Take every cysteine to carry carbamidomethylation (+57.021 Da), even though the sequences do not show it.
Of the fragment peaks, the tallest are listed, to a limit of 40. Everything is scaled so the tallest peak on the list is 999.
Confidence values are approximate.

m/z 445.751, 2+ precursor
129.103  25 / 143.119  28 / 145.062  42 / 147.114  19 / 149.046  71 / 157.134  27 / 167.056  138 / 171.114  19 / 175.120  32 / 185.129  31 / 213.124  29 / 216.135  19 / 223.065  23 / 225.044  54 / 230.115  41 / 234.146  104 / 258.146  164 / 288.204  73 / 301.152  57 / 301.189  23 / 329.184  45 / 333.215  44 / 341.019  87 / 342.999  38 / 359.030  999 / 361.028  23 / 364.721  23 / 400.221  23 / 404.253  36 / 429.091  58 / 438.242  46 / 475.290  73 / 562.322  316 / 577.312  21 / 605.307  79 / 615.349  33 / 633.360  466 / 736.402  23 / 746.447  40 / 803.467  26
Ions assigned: 147.114 = y1 +K, 234.146 = y2 +S, 333.215 = y3 +V, 404.253 = y4 +A, 475.290 = y5 +A, 562.322 = y6 +S, 633.360 = y7 +A, 746.447 = y8 +L, 803.467 = y9 +G, 145.062 = b2 +SG, 258.146 = b3 +L, 329.184 = b4 +A, 129.103 = y1-H2O, 216.135 = y2-H2O, 615.349 = y7-H2O, 364.721 = y8-H2O^2+, 301.189 = a4, 143.119 = int(GL-CO), 157.134 = int(LA-CO), 171.114 = int(GL), 185.129 = int(LA), 230.115 = int(ASA), 301.152 = int(ASAA)
Best hit: SGLASAAVSK (99%)
Calculated mass: 889.4869 Da
Matched intensity: 48%
Bonds covered: 9 of 9
Protein: DNA repair protein XRCC4 (XRCC4, Q13426)
Protein's organism: Homo sapiens
Neutral mass: 889.487 Da
Order not shown by the fragments: none

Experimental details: Organism of origin: Homo sapiens. Fragmentation | HCD.